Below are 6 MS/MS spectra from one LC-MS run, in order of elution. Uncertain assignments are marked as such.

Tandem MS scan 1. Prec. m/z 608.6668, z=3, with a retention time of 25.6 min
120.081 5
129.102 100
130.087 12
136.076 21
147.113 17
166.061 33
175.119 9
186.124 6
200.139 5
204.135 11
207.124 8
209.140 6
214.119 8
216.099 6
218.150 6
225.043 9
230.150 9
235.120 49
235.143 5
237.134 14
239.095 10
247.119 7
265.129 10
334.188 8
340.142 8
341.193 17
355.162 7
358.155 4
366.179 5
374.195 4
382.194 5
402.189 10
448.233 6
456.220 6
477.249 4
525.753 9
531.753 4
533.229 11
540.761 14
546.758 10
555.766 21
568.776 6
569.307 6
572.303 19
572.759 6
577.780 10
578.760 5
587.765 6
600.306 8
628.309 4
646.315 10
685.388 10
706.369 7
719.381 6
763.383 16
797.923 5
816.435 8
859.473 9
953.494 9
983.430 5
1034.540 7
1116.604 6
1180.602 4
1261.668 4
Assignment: unassigned
Measured neutral mass: 1822.979 Da

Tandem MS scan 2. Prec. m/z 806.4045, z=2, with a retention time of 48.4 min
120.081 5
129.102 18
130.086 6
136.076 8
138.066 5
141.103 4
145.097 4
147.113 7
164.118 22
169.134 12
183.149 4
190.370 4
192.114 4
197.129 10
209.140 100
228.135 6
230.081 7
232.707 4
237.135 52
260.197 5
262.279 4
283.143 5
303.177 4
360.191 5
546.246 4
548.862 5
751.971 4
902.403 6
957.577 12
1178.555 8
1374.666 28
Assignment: HVPVYISEDMVGHK isolated at M+1 (prob. 0.85)
Molecular formula: C72H111N19O21S
Monoisotopic mass: 1609.7923 Da
Explained intensity: 70%
Measured neutral mass: 1610.794 Da (M+1 peak)
Fragment assignments:
209.140 → a_2
237.135 → b_2
1374.666 → y_12
129.102 → y_1-H2O
169.134 → VP-CO internal
197.129 → VP internal
1178.555 → y_10
136.076 → Imm-Y
147.113 → y_1
902.403 → y_8
130.086 → y_1-NH3
360.191 → PVY internal

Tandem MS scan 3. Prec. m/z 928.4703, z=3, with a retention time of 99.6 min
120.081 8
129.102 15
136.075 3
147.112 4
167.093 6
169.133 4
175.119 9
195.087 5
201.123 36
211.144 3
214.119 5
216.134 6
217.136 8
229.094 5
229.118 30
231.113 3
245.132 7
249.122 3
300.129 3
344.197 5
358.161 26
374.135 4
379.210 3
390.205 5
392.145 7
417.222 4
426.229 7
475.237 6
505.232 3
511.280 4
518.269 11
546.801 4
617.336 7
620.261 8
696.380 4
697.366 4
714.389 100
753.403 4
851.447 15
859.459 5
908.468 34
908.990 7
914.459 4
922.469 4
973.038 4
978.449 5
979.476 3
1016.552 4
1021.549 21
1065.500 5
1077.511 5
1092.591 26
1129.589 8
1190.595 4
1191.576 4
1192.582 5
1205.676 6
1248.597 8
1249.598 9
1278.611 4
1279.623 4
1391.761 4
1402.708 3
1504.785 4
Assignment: DLEFDMSKVNVNGGAIALGHPVGASGAR isolated at M+1 (prob. 0.99)
Molecular formula: C119H192N36O39S
Monoisotopic mass: 2781.3868 Da
Explained intensity: 78%
Measured neutral mass: 2782.389 Da (M+1 peak)
Fragment assignments:
714.389 → y_8
201.123 → a_2
908.468 → y_10
229.118 → b_2
1092.591 → y_12
358.161 → b_3
1021.549 → y_11
851.447 → y_9
518.269 → y_6
175.119 → y_1
120.081 → Imm-F
620.261 → b_5
426.229 → y_9++
392.145 → EFD internal
908.990 → y_20++
617.336 → y_7
216.134 → SK internal
167.093 → GH-CO internal
1205.676 → y_13
859.459 → y_19++
229.094 → NGG internal
214.119 → VN internal
195.087 → GH internal
390.205 → y_4
1065.500 → b_9
973.038 → y_21++
417.222 → y_9-H2O++
1504.785 → y_17
1279.623 → b_11 M+1
374.135 → EFD-H2O internal
1016.552 → y_22++
1278.611 → b_11
922.469 → p-NH3+++
697.366 → y_8-NH3
696.380 → y_8-H2O
546.801 → y_12++
511.280 → y_11++
505.232 → b_4
300.129 → NGGA internal
379.210 → ALGH internal

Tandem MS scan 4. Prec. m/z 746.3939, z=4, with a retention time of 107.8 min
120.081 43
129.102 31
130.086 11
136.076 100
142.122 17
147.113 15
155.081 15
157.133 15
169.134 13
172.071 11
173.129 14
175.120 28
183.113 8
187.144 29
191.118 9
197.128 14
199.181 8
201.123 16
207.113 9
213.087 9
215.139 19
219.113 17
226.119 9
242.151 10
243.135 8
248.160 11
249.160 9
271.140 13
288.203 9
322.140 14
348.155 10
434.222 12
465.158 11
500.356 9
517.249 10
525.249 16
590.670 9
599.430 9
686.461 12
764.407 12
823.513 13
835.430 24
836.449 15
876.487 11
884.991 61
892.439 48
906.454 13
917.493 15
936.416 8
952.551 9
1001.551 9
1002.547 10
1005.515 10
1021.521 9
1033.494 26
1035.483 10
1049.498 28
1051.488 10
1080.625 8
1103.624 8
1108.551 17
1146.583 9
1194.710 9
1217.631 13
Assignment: LTN(+0.98)GYEVSAYIPGIGHNLQEHSVVLIR isolated at M+2 (prob. 0.90)
Molecular formula: C134H210N36O41
Monoisotopic mass: 2979.5454 Da
Explained intensity: 34%
Measured neutral mass: 2981.546 Da (M+2 peak)
Fragment assignments:
136.076 → Imm-Y
884.991 → y_16++
187.144 → a_2
175.120 → y_1
215.139 → b_2
197.128 → b_2-H2O
322.140 → SAY internal
823.513 → y_7
686.461 → y_6
876.487 → y_16-NH3++
288.203 → y_2
599.430 → y_5
500.356 → y_4
952.551 → y_8
1080.625 → y_9
936.416 → b_9

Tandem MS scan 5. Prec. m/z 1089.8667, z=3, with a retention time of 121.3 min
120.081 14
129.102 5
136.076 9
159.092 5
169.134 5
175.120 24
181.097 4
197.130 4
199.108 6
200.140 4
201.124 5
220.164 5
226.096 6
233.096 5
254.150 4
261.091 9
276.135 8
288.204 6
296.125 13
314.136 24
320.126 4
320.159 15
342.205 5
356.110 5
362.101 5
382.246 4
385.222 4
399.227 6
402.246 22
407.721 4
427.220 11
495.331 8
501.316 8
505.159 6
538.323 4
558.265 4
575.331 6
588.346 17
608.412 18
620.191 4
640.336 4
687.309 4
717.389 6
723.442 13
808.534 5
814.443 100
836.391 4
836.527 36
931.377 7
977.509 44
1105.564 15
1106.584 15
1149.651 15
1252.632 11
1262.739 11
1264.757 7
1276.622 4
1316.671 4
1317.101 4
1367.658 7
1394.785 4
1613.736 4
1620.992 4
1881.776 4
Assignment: KGPVLIDIPTDIMEEDMDFQYPESVNIR isolated at M+3 (prob. 0.99)
Molecular formula: C144H226N34O48S2
Monoisotopic mass: 3263.5730 Da
Explained intensity: 81%
Measured neutral mass: 3266.578 Da (M+3 peak)
Fragment assignments:
814.443 → y_7
977.509 → y_8
836.527 → b_8
175.120 → y_1
314.136 → PTD internal
402.246 → y_3
608.412 → b_6
588.346 → y_5
1105.564 → y_9
1149.651 → b_11
120.081 → Imm-F
723.442 → b_7
296.125 → PTD-H2O internal
1262.739 → b_12
1252.632 → y_10
427.220 → DIPT internal
261.091 → ME internal
136.076 → Imm-Y
501.316 → y_4
495.331 → b_5
276.135 → FQ internal
1367.658 → y_11
288.204 → y_2
717.389 → y_6
505.159 → MEED internal
575.331 → b_11++
199.108 → PT internal
808.534 → a_8
362.101 → DMD internal
169.134 → PV-CO internal
233.096 → ME-CO internal
342.205 → LID internal
181.097 → PT-H2O internal
382.246 → b_4
640.336 → PESVNI internal
538.323 → PVLID internal
1613.736 → y_13
385.222 → y_3-NH3
197.130 → PV internal
407.721 → y_7++
254.150 → GPV internal

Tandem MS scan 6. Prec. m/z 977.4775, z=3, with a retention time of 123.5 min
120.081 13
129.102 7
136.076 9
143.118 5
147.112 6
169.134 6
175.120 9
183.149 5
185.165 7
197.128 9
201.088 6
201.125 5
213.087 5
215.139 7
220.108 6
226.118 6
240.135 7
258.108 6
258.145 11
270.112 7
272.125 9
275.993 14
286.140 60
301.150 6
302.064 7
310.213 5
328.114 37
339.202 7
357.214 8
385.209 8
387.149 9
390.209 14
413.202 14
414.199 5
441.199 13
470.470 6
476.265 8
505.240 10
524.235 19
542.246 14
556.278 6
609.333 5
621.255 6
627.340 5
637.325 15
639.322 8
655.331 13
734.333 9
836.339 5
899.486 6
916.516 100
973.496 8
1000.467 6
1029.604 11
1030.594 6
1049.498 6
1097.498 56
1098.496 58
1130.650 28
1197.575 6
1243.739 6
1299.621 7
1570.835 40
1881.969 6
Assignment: ADAEAYLGETVTQAVITVPAYFNDSQR isolated at M+1 (prob. 0.80)
Measured neutral mass: 2929.411 Da (M+1 peak)
Fragment assignments:
1098.496 → y_9 M+1
1097.498 → y_9
390.209 → y_3
120.081 → Imm-F
505.240 → y_4
387.149 → b_4
175.120 → y_1
136.076 → Imm-Y
734.333 → b_7
1000.467 → y_8
258.108 → b_3
621.255 → b_6

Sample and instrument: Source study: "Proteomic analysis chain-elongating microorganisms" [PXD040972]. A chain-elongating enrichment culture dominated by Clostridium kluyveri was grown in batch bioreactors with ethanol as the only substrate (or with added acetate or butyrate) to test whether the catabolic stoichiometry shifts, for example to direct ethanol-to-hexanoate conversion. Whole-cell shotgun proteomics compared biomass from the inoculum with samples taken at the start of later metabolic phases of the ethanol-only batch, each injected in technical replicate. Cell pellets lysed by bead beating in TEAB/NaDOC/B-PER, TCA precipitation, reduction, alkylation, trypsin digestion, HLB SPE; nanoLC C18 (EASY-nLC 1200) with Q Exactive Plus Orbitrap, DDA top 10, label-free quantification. Protein digestion was performed with trypsin. Fragmentation | HCD.